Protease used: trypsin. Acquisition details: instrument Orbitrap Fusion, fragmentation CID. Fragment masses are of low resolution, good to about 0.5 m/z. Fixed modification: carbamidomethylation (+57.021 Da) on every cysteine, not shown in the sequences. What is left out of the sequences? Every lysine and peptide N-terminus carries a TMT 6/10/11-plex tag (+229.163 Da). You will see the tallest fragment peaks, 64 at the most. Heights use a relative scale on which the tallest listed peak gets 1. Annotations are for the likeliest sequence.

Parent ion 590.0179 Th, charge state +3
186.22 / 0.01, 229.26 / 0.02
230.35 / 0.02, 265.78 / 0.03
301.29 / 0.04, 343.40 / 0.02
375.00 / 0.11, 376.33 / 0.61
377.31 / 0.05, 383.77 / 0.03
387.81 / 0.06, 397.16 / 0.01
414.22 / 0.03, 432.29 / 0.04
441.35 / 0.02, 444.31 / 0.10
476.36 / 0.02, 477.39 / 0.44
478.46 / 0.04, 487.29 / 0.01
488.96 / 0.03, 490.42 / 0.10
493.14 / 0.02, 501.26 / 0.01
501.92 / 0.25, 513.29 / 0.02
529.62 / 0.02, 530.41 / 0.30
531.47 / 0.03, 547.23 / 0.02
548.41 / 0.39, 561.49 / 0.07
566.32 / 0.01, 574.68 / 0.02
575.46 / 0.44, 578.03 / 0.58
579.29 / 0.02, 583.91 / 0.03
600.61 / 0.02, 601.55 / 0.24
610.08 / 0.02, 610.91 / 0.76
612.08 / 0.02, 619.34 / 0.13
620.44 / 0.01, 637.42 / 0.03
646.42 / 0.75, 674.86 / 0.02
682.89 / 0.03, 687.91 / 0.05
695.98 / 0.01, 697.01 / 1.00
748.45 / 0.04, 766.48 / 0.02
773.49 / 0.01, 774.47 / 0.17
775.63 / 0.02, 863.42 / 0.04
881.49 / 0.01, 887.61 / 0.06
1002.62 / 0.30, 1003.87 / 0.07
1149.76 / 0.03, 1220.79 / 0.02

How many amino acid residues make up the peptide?
It has 12 residues.

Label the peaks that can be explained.
376.33: y1 | 477.39: y2 | 548.41: y3 | 619.34: y4 | 766.48: y5 | 383.77: y5++ | 881.49: y6 | 441.35: y6++ | 490.42: b2 | 774.47: b5 | 887.61: b6 | 444.31: b6++ | 1002.62: b7 | 501.92: b7++ | 1149.76: b8 | 575.46: b8++ | 1220.79: b9 | 610.91: b9++ | 697.01: b11++ | 530.41: y3-H2O | 748.45: y5-H2O | 432.29: y6-H2O++ | 488.96: y7-H2O++ | 637.42: b10-H2O++ | 687.91: b11-H2O++ | 561.49: a3 | 601.55: y4-H2O or b9-H2O++ | 646.42: b4 or b10++ | 377.31: y1 13C | 478.46: y2 13C | 620.44: y4 13C | 775.63: b5 13C

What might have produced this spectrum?
LFVGQLDFAATK
Match confidence: 0.99

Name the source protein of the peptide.
Nucleolin S homeolog (PAPYR_8034, A0ABQ8UBH7), residues 458 to 469.